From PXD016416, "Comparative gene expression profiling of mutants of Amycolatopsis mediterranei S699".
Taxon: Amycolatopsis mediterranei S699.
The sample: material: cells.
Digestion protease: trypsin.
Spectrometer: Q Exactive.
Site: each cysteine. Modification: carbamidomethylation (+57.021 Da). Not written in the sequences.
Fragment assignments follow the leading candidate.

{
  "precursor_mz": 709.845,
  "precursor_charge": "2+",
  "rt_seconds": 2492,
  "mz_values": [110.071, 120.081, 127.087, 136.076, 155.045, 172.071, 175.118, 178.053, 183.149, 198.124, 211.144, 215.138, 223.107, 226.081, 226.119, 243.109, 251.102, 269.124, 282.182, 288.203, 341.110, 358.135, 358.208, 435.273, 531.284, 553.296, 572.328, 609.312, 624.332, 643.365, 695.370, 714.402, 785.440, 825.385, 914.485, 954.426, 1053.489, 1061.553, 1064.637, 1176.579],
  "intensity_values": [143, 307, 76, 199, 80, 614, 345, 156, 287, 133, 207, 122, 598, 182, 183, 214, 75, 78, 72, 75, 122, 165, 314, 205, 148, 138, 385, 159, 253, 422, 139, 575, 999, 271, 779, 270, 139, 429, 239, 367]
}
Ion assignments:
785.440	y_7
914.485	y_8
172.071	b_2
714.402	y_6
1061.553	y_9
643.365	y_5
572.328	y_4
1176.579	y_10
175.118	y_1
120.081	imm. F
243.109	b_3
435.273	y_3
226.081	b_3-NH3
358.135	b_4
531.284	y_9²⁺
110.071	imm. H
341.110	b_4-NH3
155.045	b_2-NH3
288.203	y_2
Sequence: GNADFEAAAHFIR, probability 99%
Elemental formula: C63H91N19O19
Share of listed intensity explained: 61%
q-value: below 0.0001
Organism: Amycolatopsis mediterranei
Precursor neutral mass: 1417.675 Da
Residues the ladder does not order: G1-N2